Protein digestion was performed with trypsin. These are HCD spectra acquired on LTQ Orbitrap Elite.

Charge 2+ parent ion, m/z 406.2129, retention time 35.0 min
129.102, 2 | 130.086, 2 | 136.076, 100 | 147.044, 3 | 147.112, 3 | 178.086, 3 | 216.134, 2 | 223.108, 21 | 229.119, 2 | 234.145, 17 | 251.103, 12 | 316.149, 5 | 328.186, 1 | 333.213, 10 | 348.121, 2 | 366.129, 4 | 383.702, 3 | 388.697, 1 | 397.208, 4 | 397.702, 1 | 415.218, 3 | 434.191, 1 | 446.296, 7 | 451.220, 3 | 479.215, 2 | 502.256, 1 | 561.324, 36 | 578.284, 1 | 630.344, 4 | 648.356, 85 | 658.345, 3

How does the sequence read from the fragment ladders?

Charge 2+ and m/z 406.2129 put the neutral mass of the precursor at 810.411 Da.

For the y series, read from the C-terminus and start from water plus a proton (19.018):
y1 147.112: +128.094 = K
y2 234.145: +87.033 = S
y3 333.213: +99.068 = V
y4 446.296: +113.083 = L/I
y5 561.324: +115.028 = D
y6 648.356: +87.032 = S
Delta mass, final y ion to intact peptide (MH+): 163.06 = Y

From a start of one proton (1.007), the b ions read from the N-terminal end:
b2 251.103: +250.096 = tentatively S + Y, order unknown
b3 366.129: +115.026 = D
b4 479.215: +113.086 = L/I
b5 578.284: +99.069 = V
The last b ion falls 215.12 short of MH+ minus water, which corresponds to tentatively K + S, order unknown

The sequence assigned to this spectrum is YSDIVSK, and its computed mass is 810.412 Da. Telling L from I takes more than these masses.

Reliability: 99%
Peak labels: y1-H2O = 129.102, y1-NH3 = 130.086, Imm-Y = 136.076, y1 = 147.112, y2-H2O = 216.134, a2 = 223.108, DI internal = 229.119, y2 = 234.145, b2 = 251.103, SDI internal = 316.149, DIV internal = 328.186, y3 = 333.213, b3-H2O = 348.121, b3 = 366.129, parent-H2O++ = 397.208, parent-NH3++ = 397.702, SDIV internal = 415.218, y4 = 446.296, a4 = 451.220, b4 = 479.215, y5 = 561.324, b5 = 578.284, y6-H2O = 630.344, y6 = 648.356